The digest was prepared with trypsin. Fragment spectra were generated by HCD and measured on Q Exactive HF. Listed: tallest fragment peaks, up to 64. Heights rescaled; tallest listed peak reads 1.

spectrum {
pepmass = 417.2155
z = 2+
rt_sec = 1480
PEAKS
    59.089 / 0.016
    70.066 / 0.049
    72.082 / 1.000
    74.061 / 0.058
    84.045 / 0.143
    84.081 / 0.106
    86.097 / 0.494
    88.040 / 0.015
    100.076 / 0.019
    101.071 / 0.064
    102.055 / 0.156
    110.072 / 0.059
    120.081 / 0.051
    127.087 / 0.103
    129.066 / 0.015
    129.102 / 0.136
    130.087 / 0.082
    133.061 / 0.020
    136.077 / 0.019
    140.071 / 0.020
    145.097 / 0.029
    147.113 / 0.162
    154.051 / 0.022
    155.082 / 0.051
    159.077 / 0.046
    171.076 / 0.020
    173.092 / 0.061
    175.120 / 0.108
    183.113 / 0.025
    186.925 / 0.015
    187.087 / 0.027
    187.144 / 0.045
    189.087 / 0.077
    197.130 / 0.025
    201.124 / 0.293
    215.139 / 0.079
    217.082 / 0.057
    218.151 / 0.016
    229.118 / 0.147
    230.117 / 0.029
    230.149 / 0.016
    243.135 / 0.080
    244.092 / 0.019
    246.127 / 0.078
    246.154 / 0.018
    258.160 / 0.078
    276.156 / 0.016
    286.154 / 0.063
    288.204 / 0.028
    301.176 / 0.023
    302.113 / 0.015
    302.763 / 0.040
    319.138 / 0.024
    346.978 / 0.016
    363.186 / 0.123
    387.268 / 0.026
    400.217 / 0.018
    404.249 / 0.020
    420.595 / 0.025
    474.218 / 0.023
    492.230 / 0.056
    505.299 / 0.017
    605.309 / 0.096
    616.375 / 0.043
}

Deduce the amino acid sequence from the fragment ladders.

The precursor is at m/z 417.2155, its charge is 2+, and its neutral mass is 832.416 Da.

y series, reading in from the C-terminus, initial value water plus a proton (19.018):
y1 147.113: +128.095 = K
y2 276.156: +129.043 = E
y3 363.186: +87.030 = S
y4 492.230: +129.044 = E
y5 605.309: +113.079 = L/I
How far from the last y ion to MH+? 228.11 = a gap that may be D + L/I, or E + V (this step gives no order)

These steps get as far as (228.11 Da)LESEK, leaving the gaps open. I and L are not distinguished.

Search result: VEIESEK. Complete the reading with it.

- VE: calculated 228.111, observed 228.11
Whole peptide: calculated 832.418 Da, measured 832.416.

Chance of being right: 99%
Marked peaks:
72.082 → Imm-V
84.045 → Imm-E-H2O
84.081 → Imm-K-NH3
86.097 → Imm-L/I
102.055 → Imm-E
129.102 → y1-H2O
130.087 → y1-NH3
147.113 → y1
189.087 → int ES-CO
201.124 → a2
215.139 → int EI-CO
217.082 → int ES
229.118 → b2
243.135 → int EI
276.156 → y2
363.186 → y3
474.218 → y4-H2O
492.230 → y4
605.309 → y5